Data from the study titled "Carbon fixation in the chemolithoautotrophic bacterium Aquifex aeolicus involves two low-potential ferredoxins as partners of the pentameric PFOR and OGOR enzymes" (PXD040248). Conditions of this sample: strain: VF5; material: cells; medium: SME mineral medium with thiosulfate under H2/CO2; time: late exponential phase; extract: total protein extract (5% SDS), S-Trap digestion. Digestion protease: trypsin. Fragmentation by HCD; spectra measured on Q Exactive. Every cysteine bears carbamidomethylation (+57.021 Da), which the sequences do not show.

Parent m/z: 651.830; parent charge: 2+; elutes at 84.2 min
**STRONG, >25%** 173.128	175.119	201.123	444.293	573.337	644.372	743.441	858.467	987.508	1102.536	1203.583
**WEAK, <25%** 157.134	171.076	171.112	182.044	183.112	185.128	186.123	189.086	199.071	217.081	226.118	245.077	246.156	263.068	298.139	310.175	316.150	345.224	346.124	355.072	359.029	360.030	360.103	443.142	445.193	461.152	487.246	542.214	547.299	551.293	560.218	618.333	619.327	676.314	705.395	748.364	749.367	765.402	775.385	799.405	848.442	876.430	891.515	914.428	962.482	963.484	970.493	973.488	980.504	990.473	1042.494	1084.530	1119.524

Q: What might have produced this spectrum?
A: VTDEDVAEVVAR
Probability correct: 0.99

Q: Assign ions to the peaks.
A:
171.112 internal-VA
173.128 a2
175.119 y1
183.112 b2-H2O
189.086 internal-TD-CO
199.071 internal-TD-H2O
201.123 b2
217.081 internal-TD
245.077 internal-DE
246.156 y2
298.139 b3-H2O
316.150 b3
345.224 y3
346.124 internal-TDE
360.103 internal-DED
444.293 y4
445.193 b4
461.152 internal-TDED
542.214 b5-H2O
560.218 b5
573.337 y5
644.372 y6
743.441 y7
858.467 y8
987.508 y9
1084.530 y10-H2O
1102.536 y10
1203.583 y11

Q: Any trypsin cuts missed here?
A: Missed cleavages: none.

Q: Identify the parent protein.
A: ATP-dependent Clp protease (clpC, O67325), residues 464 to 475.

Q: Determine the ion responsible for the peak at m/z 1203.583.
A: The ion y11 gives the peak at m/z 1203.583; it corresponds to the last 11 residues (TDEDVAEVVAR), charge 1+.